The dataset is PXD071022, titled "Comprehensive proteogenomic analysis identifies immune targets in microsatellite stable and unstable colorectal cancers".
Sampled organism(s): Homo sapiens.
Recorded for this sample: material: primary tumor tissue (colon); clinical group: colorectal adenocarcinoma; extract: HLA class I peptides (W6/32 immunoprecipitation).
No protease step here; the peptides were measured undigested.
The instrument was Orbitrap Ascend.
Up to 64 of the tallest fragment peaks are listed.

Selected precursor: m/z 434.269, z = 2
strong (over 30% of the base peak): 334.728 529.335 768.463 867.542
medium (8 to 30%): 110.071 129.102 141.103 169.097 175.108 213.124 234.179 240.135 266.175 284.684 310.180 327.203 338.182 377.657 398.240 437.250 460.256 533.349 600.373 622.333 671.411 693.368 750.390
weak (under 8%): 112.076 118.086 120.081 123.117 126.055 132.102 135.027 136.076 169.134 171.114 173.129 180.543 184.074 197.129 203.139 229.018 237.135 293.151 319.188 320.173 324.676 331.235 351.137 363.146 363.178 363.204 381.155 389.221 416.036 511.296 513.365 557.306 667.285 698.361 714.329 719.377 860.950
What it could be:
1. VPAAPTKAL, 99%
Elemental formula: C40H70N10O11 | Calculated monoisotopic mass: 866.5226 Da | Share of listed intensity explained: 28% | Bond coverage: 7 of 8 | From protein: SPOC domain-containing protein 1 (SPOCD1, Q6ZMY3) | Residues: 853-861 | Protein's organism: Homo sapiens | Neutral mass: 866.523 Da
Labelled peaks:
m/z 768.46: y8
m/z 529.34: y5
m/z 240.14: int PAA
m/z 600.37: y6
m/z 327.20: y7-H2O 2+
m/z 398.24: int APTK
m/z 671.41: y7
m/z 132.10: y1
m/z 203.14: y2
m/z 169.13: a2
m/z 197.13: b2
m/z 331.24: y3